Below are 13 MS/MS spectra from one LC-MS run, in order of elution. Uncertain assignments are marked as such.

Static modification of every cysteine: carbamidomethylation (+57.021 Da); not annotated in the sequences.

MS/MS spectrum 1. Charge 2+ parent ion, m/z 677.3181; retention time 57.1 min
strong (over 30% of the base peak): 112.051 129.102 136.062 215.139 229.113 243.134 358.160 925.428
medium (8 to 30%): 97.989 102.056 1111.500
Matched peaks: 102.056 is E immonium; 129.102 is y1-H2O; 215.139 is a2; 243.134 is b2; 358.160 is b3; 925.428 is y8; 1111.500 is y10
Suggested sequence: IEDAPTTSS[Phospho]PKK, 35%; alternatively IEDAPTTS[Phospho]SPKK, 25%; alternatively IEDAPTT[Phospho]SSPKK, 15%; alternatively IEDAPT[Phospho]TSSPKK, 10%
Too few site-determining ions to place the modification firmly.

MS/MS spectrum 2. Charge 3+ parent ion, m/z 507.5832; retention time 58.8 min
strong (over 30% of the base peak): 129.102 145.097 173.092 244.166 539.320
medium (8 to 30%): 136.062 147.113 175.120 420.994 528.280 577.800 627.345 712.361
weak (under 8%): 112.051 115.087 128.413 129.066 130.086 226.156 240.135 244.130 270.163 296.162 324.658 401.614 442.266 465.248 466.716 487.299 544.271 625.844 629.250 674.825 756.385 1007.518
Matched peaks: 129.102 is y1-H2O; 130.086 is y1-NH3; 145.097 is a2; 147.113 is y1; 173.092 is b2; 226.156 is y2-H2O; 244.130 is b3; 244.166 is y2; 270.163 is y5(2+); 296.162 is internal PPT; 442.266 is y4; 539.320 is y5; 625.844 is y12-H3PO4(2+); 674.825 is y12(2+)
Suggested sequence: TAASEKQS[Phospho]VPPTPK, 70%; alternatively TAAS[Phospho]EKQSVPPTPK, 20%
Too few site-determining ions to place the modification firmly.

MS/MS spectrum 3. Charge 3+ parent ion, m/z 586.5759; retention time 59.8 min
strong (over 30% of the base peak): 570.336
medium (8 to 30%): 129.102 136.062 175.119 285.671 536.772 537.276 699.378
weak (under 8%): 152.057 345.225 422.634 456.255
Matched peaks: 175.119 is y1; 285.671 is y5(2+); 345.225 is y3; 422.634 is b8(2+); 456.255 is y4-NH3; 570.336 is y5; 699.378 is y6
Suggested sequence: M[Oxidation]GKS[Phospho]GDDGSQEPQGIR, 55%; alternatively M[Oxidation]GKSGDDGS[Phospho]QEPQGIR, 35%
Too few site-determining ions to place the modification firmly.

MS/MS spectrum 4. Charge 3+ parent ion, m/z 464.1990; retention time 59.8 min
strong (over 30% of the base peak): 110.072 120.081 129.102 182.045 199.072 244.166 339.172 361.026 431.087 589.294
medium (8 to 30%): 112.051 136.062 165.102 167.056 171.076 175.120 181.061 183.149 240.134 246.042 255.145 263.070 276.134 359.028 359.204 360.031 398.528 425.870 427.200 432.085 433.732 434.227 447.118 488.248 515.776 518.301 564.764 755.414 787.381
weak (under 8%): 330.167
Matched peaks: 120.081 is F immonium; 129.102 is y1-H2O; 199.072 is b2-CH4SO; 244.166 is y2; 263.070 is b2; 427.200 is y7(2+); 515.776 is y9-H3PO4(2+); 564.764 is y9(2+); 589.294 is y10-H3PO4(2+); 755.414 is y7-H3PO4
Suggested sequence: DM[Oxidation]FQTANRS[Phospho]PK, 80%; alternatively DM[Oxidation]FQT[Phospho]ANRSPK, 10%
Too few site-determining ions to place the modification firmly.

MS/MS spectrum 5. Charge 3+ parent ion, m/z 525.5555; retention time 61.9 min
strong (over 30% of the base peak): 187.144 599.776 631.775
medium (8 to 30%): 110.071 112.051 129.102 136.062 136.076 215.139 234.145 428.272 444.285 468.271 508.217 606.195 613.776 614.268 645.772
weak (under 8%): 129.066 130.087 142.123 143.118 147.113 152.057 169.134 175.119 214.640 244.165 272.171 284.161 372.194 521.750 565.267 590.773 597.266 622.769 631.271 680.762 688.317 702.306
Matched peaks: 175.119 is y1; 187.144 is a2; 214.640 is y3(2+); 215.139 is b2; 272.171 is y2; 284.161 is b3-H3PO4; 372.194 is y6(2+); 428.272 is y3; 565.267 is y10-CH4SO(2+); 597.266 is y10(2+); 631.775 is y11-H3PO4(2+); 680.762 is y11(2+); 688.317 is y12-H3PO4(2+)
Suggested sequence: TLS[Phospho]SSM[Oxidation]EEADRPR, 95%
Formula: C58H100N19O28PS

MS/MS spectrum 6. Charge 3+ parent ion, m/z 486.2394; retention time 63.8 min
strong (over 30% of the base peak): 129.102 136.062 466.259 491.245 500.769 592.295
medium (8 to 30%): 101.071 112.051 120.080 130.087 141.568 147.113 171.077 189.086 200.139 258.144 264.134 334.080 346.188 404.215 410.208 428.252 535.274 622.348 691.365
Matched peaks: 101.071 is Q immonium; 129.102 is y1-H2O; 130.087 is y1-NH3; 147.113 is y1; 200.139 is b2; 258.144 is y2-H2O; 346.188 is y7(2+); 404.215 is y4; 491.245 is y5; 592.295 is y6; 691.365 is y7
Suggested sequence: AKS[Phospho]IQGTVTSGAEK, 75%; alternatively AKSIQGT[Phospho]VTSGAEK, 15%
Too few site-determining ions to place the modification firmly.

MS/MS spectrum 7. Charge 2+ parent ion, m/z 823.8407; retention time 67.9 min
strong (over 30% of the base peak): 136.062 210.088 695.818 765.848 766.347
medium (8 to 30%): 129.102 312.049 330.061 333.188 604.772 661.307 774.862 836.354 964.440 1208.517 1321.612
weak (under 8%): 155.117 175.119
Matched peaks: 175.119 is y1; 333.188 is y3; 604.772 is y10(2+); 661.307 is y11(2+); 695.818 is y12-H3PO4(2+); 774.862 is prec-H3PO4(2+); 836.354 is y7; 964.440 is y8; 1208.517 is y10; 1321.612 is y11
Suggested sequence: GTS[Phospho]IDEKCDLDASR, 95%
Formula: C61H104N19O30PS

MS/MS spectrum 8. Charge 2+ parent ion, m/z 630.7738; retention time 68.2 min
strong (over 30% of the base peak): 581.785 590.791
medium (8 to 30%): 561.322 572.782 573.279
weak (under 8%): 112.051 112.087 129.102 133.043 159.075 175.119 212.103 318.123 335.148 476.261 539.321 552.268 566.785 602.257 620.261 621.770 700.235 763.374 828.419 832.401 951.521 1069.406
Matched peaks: 112.087 is R-NH3 immonium; 133.043 is C(cam) immonium; 175.119 is y1; 318.123 is y2-NH3; 335.148 is y2; 561.322 is y4; 581.785 is prec-H3PO4(2+); 602.257 is b6-H3PO4; 621.770 is prec-H2O(2+); 700.235 is b6; 763.374 is y6; 828.419 is b8-H3PO4; 832.401 is y7-H3PO4; 1069.406 is b9-NH3
Suggested sequence: SSRS[Phospho]SDLLCR, 50%; alternatively S[Phospho]SRSSDLLCR, 20%; alternatively SS[Phospho]RSSDLLCR, 20%
Too few site-determining ions to place the modification firmly.

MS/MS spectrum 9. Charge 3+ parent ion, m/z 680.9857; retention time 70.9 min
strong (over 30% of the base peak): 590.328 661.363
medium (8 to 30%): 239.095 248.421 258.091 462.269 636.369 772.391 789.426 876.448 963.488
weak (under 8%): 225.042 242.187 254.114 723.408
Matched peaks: 242.187 is b2; 258.091 is internal PC; 462.269 is y4; 590.328 is y6; 636.369 is b6-H3PO4; 661.363 is y7; 723.408 is b7-H3PO4; 772.391 is y8-NH3; 789.426 is y8; 876.448 is y9; 963.488 is y10
Suggested sequence: IKS[Phospho]PVESPCSSQAGASSLR, 70%; alternatively IKSPVES[Phospho]PCSSQAGASSLR, 30%
Too few site-determining ions to place the modification firmly.

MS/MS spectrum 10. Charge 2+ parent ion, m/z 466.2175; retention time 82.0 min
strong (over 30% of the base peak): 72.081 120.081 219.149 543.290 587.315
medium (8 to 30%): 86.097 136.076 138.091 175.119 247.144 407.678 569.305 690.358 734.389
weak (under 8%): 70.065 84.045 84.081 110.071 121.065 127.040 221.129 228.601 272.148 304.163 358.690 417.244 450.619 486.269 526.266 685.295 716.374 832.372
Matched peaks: 72.081 is V immonium; 84.045 is E-H2O immonium; 86.097 is L/I immonium; 120.081 is F immonium; 175.119 is y1; 219.149 is a2; 247.144 is b2; 304.163 is y2; 407.678 is y6-H2O(2+); 417.244 is y3; 486.269 is y4-H3PO4; 587.315 is y5-H3PO4; 685.295 is y5; 734.389 is y6-H3PO4; 832.372 is y6
Suggested sequence: VFTS[Phospho]LER, 90%; alternatively VFT[Phospho]SLER, 5%
Too few site-determining ions to place the modification firmly.
Formula: C38H63N10O15P

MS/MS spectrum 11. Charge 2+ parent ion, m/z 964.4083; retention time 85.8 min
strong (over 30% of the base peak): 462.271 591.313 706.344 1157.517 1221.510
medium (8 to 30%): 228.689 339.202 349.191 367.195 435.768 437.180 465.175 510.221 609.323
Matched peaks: 367.195 is b4-H3PO4; 437.180 is a4; 465.175 is b4; 510.221 is y4; 609.323 is b6-H3PO4; 706.344 is y6; 1157.517 is y10-CH4SO; 1221.510 is y10
Suggested sequence: SS[Phospho]PLLEPCEEPVM[Oxidation]ESK, 60%; alternatively S[Phospho]SPLLEPCEEPVM[Oxidation]ESK, 25%
Too few site-determining ions to place the modification firmly.

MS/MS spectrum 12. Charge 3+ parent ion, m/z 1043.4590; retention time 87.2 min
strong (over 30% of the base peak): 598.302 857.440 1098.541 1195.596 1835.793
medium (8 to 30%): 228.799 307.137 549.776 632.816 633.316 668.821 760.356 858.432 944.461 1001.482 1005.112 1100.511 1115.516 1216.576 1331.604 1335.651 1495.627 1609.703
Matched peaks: 549.776 is y10(2+); 598.302 is y11(2+); 632.816 is y12-H3PO4(2+); 633.316 is y12-H3PO4(2+) M+1; 857.440 is y7; 944.461 is y8; 1001.482 is y9; 1098.541 is y10; 1115.516 is b11; 1195.596 is y11; 1216.576 is b12; 1331.604 is b13; 1335.651 is y13-H3PO4; 1835.793 is b18-H3PO4
Suggested sequence: KPVESAEESSATDYNSAS[Phospho]PPGSPDEEVLR, 80%; alternatively KPVESAEESSATDYNS[Phospho]ASPPGSPDEEVLR, 10%
Too few site-determining ions to place the modification firmly.

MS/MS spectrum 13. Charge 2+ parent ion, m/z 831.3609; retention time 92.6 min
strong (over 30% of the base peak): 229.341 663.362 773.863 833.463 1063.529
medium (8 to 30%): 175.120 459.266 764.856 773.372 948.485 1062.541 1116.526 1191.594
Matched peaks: 175.120 is y1; 459.266 is y4; 663.362 is y6; 833.463 is y8; 948.485 is y9; 1062.541 is y10; 1191.594 is y11
Suggested sequence: S[Phospho]TTTENDGIGFANVR, 35%; alternatively ST[Phospho]TTENDGIGFANVR, 30%; alternatively STTT[Phospho]ENDGIGFANVR, 15%; alternatively STT[Phospho]TENDGIGFANVR, 15%
Too few site-determining ions to place the modification firmly.

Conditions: Species: Caenorhabditis elegans. The study asks how C. elegans encodes a learned salt concentration, and seeks neuronal targets of the kinase PKC-1. Neuron-specific proteins were biotinylated by pan-neuronal TurboID and enriched with streptavidin. Total and phosphopeptide profiles were then compared between pkc-1 loss-of-function mutants and worms expressing gain-of-function pkc-1 pan-neuronally, in triplicate. Recorded for this sample: material: whole animals, neuronal proteins labelled by TurboID; genotype: pkc-1(nj3) loss of function; pan-neuronal TurboID; time: young adult; extract: streptavidin-enriched proteins, phosphopeptides. The digest was prepared with trypsin. The instrument was Q Exactive HF, and the fragmentation method was HCD.